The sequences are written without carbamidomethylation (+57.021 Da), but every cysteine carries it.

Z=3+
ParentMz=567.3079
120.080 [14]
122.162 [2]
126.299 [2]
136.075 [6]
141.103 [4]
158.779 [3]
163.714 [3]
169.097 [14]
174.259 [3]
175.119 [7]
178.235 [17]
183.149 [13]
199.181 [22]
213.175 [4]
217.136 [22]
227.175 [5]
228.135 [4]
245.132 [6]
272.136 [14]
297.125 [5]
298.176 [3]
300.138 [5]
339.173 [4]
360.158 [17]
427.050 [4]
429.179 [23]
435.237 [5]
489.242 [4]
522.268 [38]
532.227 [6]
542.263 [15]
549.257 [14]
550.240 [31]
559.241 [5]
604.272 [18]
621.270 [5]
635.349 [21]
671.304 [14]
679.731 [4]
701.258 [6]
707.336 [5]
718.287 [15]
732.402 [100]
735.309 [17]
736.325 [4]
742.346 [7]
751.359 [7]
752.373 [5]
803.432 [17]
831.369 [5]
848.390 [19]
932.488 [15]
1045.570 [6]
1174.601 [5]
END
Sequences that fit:
* LLPAMEIEAPISPYR (confidence 0.99)
Share of listed intensity explained: 48% | Backbone bonds with an ion: 10 of 14 | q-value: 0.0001
Annotated peaks: 136.075 immonium Y, 175.119 y1, 199.181 a2, 227.175 b2, 298.176 internal-PIS, 300.138 internal-PAM, 429.179 internal-PAME, 435.237 y3, 522.268 y4, 542.263 internal-PAMEI, 635.349 y5, 671.304 internal-PAMEIE, 732.402 y6, 803.432 y7, 932.488 y8, 1045.570 y9, 1174.601 y10

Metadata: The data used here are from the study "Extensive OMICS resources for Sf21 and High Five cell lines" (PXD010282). The study's record names Spodoptera frugiperda and Trichoplusia ni. The digesting enzyme was trypsin. Fragment m/z values are singly charged equivalents where a charge could be assigned, and as recorded otherwise.